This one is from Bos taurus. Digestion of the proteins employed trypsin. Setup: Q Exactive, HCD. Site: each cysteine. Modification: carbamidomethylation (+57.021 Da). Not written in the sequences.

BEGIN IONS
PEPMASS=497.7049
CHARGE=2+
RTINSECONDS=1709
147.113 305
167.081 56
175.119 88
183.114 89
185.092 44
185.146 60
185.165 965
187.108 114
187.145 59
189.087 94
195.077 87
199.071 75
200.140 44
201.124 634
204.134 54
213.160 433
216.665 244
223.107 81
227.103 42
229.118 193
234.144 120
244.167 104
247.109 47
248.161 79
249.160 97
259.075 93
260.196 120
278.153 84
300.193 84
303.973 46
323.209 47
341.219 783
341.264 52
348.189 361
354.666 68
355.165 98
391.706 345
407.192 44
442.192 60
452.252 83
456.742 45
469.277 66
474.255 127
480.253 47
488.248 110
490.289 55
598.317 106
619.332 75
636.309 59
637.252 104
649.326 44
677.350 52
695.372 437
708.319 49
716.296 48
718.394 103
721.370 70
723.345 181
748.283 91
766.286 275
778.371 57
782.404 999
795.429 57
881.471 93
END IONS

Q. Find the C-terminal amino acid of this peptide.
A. Lysine, K.

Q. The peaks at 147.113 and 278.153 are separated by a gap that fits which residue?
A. The observed gap, 131.040, agrees with the residue mass of methionine (M), 131.040.

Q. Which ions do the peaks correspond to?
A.
y1 +K	147.113
y2 +M	278.153
y3 +E	407.192
y5 +DD	637.252
y6 +E	766.286
b2 +DL	229.118
y6-H2O	748.283
a2	201.124

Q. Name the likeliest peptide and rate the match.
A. DLEDDEMK - 99%
Another precursor seems to contribute: LVSPEQPPK/2 at m/z 497.78, with b2 213.160, y2 244.167, b3 300.193, y3 341.219, y4 469.277, y5 598.317, y6 695.372, y7 782.404, y8 881.471